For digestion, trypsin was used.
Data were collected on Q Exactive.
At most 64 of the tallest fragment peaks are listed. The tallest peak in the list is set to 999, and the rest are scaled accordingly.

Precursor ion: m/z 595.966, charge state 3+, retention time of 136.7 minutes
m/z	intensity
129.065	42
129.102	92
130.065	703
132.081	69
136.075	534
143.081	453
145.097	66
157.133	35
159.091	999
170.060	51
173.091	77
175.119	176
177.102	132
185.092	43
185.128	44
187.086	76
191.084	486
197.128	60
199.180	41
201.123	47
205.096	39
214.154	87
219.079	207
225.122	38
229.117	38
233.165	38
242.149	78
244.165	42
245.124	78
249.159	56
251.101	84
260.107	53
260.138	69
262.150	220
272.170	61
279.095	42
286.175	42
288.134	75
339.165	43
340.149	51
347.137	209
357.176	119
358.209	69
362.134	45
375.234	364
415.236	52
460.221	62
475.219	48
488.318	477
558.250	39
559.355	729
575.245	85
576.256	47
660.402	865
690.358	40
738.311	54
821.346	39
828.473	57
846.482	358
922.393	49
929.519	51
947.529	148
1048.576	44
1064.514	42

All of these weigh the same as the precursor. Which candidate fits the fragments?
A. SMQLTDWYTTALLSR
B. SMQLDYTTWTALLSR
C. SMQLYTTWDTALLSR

It's B: SMQLDYTTWTALLSR. Matching the b and y ions to the spectrum gives 9 for A, 14 for B and 9 for C.

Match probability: 99%
Peak identities: immonium Y = 136.075 | internal TA-CO = 145.097 | internal AL-CO = 157.133 | immonium W = 159.091 | internal TA = 173.091 | y(1) = 175.119 | internal AL = 185.128 | a(2) = 191.084 | internal LS = 201.123 | internal QL-CO = 214.154 | b(2) = 219.079 | internal LD = 229.117 | internal QL = 242.149 | y(2)-NH3 = 245.124 | internal DY-CO = 251.101 | internal MQ = 260.107 | internal TW-CO = 260.138 | y(2) = 262.150 | internal DY = 279.095 | internal TAL = 286.175 | internal TW = 288.134 | b(3) = 347.137 | internal QLD = 357.176 | y(3)-NH3 = 358.209 | y(3) = 375.234 | b(4) = 460.221 | y(4) = 488.318 | y(5) = 559.355 | b(5) = 575.245 | y(6) = 660.402 | b(6) = 738.311 | b(7)-H2O = 821.346 | y(7)-H2O = 828.473 | y(7) = 846.482 | b(8)-H2O = 922.393 | y(8)-H2O = 929.519 | y(8) = 947.529 | y(9) = 1048.576